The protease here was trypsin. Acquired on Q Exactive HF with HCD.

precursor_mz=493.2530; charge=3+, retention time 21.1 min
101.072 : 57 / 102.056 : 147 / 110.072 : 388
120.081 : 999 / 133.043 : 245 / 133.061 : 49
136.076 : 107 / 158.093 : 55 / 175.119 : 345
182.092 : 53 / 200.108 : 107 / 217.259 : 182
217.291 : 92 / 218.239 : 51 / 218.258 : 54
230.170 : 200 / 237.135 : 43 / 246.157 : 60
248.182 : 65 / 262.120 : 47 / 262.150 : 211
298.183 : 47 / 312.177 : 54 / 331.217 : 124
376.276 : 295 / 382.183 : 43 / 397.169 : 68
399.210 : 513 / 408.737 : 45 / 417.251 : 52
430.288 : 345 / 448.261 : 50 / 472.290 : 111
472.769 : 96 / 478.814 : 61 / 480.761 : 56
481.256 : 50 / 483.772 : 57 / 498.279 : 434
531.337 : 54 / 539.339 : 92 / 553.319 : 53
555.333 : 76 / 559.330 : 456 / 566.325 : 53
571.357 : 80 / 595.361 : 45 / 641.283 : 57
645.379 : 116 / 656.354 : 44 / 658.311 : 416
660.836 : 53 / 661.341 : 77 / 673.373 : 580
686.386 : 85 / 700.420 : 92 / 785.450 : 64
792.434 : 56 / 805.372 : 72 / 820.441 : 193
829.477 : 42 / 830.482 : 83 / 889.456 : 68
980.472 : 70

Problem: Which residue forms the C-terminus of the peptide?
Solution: R (arginine).

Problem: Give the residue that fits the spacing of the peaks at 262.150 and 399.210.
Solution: The spacing of 137.060 matches histidine (H), whose residue mass is 137.059.

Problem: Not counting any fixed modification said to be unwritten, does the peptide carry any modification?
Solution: Yes, the peptide has a TMT 6/10/11-plex tag on the N-terminus and carbamidomethylation on C6.

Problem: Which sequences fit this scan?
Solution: [TMT6plex]-TVENFC[Carbamidomethyl]VHSR
Confidence: 99%
Not ruled out: -

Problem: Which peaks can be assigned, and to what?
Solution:
mz,ion
102.056,imm(E)
110.072,imm(H)
120.081,imm(F)
133.043,imm(C(cam))
158.093,y1-17
175.119,y1
200.108,y3^2+
230.170,intact tag
237.135,int VH
262.120,int NF
262.150,y2
331.217,b1
382.183,y3-17
399.210,y3
430.288,b2
481.256,y4-17
498.279,y4
531.337,a3
559.330,b3
641.283,y5-17
645.379,a4
658.311,y5
673.373,b4
805.372,y6
820.441,b5
980.472,b6

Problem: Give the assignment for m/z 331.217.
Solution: m/z 331.217 is assigned as b1, that is, the first residue (T), charge 1+.

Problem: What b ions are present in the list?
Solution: b1, b2, b3, b4, b5 and b6.